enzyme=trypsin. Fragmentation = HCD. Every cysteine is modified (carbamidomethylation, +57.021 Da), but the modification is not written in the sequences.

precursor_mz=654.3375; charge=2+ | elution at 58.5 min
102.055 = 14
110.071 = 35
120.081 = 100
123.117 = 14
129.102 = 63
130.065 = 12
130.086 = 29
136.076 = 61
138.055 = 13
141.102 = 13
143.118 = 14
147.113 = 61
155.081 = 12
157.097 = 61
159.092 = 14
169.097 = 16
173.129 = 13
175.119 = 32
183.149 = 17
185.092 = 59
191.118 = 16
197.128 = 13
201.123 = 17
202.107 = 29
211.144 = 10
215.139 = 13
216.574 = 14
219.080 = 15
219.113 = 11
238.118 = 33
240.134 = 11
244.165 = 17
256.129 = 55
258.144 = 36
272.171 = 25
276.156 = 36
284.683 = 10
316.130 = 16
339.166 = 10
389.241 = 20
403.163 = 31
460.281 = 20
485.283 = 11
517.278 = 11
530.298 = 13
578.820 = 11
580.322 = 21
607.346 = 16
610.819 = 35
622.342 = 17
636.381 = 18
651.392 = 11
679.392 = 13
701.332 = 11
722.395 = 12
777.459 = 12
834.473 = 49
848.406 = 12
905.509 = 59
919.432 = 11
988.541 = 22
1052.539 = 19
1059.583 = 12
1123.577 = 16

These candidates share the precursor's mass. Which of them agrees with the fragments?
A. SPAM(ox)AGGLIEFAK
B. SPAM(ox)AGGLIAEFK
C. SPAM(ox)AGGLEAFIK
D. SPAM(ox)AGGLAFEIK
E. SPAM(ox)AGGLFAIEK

Candidate E. The b and y ions that match come to 12 for A, 12 for B, 12 for C, 14 for D and 17 for E.

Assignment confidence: very high, 99%
Annotation: {"y1": 147.113, "y2": 276.156, "y3": 389.241, "y4": 460.281, "y5": 607.346, "y7": 777.459, "y8": 834.473, "y9": 905.509, "y10": 1052.539, "y11": 1123.577, "y12++": 610.819, "b2": 185.092, "b3": 256.129, "b4": 403.163, "b8": 701.332, "b9": 848.406, "b10": 919.432, "y1-H2O": 129.102, "y1-NH3": 130.086, "y2-H2O": 258.144, "y10-CH4SO": 988.541, "y11-CH4SO": 1059.583, "y12-CH4SO++": 578.820, "b3-H2O": 238.118, "b4-CH4SO": 339.166, "a2": 157.097, "p-CH4SO++": 622.342, "int(PA-CO)": 141.102, "int(PA)": 169.097, "int(FA-CO)": 191.118, "int(AM(ox))": 219.080, "int(FA)": 219.113, "int(PAM(ox))": 316.130, "immonium E": 102.055, "immonium F": 120.081}